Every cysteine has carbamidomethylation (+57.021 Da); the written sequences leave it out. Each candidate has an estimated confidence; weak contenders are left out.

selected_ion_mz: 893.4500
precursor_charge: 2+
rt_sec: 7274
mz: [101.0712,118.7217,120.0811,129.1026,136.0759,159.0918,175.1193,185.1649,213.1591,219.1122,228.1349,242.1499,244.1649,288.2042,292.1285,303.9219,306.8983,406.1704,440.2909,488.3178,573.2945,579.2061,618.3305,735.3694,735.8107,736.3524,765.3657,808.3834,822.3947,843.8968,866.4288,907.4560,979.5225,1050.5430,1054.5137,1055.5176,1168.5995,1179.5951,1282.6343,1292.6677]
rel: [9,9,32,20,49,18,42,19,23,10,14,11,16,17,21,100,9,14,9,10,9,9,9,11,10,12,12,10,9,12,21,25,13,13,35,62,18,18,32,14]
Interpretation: LVYQNIFTAMQ[Deamidated]AMVR (outside chance); else LVYQN[Deamidated]IFTAMQAMVR (outside chance)
The site of the modification is ambiguous.
Observed mass: 1784.885 Da
Peaks accounted for (first sequence):
ion	m/z
y1	175.1193
y6	736.3524
y9	1055.5176
y10	1168.5995
y11	1282.6343
b2	213.1591
b5	618.3305
b8	979.5225
b9	1050.5430
a2	185.1649
internal NI	228.1349
internal YQ	292.1285
immonium Q	101.0712
immonium F	120.0811
immonium Y	136.0759

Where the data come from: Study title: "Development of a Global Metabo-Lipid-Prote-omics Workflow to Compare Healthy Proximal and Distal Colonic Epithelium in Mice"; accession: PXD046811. In terms of species, the sample is from Mus musculus. The sample: genotype: wild type; health: healthy. Proteins were proteolysed with trypsin. Recorded with HCD fragmentation (instrument: Q Exactive HF-X).